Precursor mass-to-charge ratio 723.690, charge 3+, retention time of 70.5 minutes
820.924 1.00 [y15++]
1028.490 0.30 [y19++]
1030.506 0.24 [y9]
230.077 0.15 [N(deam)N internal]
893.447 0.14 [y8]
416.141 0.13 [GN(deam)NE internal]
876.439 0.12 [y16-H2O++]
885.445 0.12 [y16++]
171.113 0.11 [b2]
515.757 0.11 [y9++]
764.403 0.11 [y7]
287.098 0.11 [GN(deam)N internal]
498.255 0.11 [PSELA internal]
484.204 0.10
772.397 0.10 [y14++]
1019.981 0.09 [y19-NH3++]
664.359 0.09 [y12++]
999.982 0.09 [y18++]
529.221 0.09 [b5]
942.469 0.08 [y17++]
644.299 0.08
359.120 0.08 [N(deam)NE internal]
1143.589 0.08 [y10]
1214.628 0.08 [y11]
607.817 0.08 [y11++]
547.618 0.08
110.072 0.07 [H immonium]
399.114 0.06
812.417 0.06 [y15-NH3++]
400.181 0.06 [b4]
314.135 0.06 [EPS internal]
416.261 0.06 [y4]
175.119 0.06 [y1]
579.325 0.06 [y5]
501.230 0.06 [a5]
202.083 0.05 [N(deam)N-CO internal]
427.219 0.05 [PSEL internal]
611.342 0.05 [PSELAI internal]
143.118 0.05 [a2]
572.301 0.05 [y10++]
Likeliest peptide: IGN(deam)NEPSELAIHENAYGLAR (probable) / IGNN(deam)EPSELAIHENAYGLAR (unlikely)
The doubt is over which residue is modified.
Modified residues: deamidation on N3; Calculated monoisotopic mass: 2168.0498 Da; Bond coverage: 15 of 19; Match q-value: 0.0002

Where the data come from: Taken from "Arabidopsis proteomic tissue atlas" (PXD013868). The sample analysed here came from Arabidopsis thaliana. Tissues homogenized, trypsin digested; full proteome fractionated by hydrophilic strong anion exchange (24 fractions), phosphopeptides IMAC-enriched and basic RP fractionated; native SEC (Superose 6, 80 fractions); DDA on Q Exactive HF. Recorded for this sample: strain: Columbia-0; genotype: wild type. enzyme=trypsin. Fragmentation was carried out by HCD, with Q Exactive HF as the instrument.